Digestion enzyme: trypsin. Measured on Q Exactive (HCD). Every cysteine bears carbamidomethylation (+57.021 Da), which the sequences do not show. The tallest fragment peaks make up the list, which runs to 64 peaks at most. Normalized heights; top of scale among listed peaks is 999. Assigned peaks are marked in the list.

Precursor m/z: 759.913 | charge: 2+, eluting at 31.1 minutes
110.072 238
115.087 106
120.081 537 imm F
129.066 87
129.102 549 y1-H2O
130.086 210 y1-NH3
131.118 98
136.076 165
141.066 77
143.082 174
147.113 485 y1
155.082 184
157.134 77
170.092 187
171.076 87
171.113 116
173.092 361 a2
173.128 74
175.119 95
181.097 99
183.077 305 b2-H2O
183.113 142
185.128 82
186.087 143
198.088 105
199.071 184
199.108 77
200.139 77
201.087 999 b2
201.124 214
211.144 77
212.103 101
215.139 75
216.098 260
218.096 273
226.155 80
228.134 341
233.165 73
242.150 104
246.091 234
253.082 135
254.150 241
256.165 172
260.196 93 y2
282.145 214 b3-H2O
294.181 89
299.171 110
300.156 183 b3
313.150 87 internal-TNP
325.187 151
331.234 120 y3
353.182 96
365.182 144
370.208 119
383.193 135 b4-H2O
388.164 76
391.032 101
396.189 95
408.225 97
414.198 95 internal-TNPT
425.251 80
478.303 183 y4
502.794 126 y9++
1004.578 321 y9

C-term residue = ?
Lysine, i.e. K.

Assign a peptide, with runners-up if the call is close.
Q[Deamidated]AVTNPTNTLFAIK
How sure: almost certain

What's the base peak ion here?
The annotation at m/z 201.087 is b2, which stands for the first 2 residues (QA), charge 1+.

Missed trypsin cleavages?
None were missed.